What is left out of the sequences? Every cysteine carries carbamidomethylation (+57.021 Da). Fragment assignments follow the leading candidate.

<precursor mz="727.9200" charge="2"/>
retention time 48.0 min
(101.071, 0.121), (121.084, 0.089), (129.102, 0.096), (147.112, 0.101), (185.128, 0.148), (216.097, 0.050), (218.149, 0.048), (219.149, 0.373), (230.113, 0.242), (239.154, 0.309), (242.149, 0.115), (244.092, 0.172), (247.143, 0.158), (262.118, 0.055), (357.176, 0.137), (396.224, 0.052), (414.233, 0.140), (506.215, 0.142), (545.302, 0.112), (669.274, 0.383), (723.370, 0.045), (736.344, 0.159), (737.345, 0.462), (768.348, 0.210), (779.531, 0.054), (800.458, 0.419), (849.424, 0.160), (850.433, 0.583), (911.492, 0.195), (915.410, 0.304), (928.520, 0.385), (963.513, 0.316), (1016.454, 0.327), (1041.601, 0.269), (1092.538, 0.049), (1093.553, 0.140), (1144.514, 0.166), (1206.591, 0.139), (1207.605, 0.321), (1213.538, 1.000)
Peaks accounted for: y1+ +K = 147.11, y2+ +A = 218.15, y5+ +AQQ = 545.30, y8+ +AAL = 800.46, y9+ +Q = 928.52, y10+ +I = 1041.60, b2+ +LA = 185.13, b4+ +TQ = 414.23, y1-H2O+ = 129.10, y9-NH3+ = 911.49, b4-H2O+ = 396.22, Imm-Q = 101.07
Candidate: LATQIQAALAQQAK - 99%
Modified residues: none | Elemental formula: C63H111N19O20 | Theoretical neutral mass: 1453.8253 Da | Precursor mass error: +0.1 ppm | Bonds covered: 7 of 13 | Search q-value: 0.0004

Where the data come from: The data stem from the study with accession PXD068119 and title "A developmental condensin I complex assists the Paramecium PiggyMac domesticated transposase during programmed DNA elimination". The material is from Paramecium tetraurelia. For digestion, trypsin was used. Spectra were acquired on timsTOF Pro 2.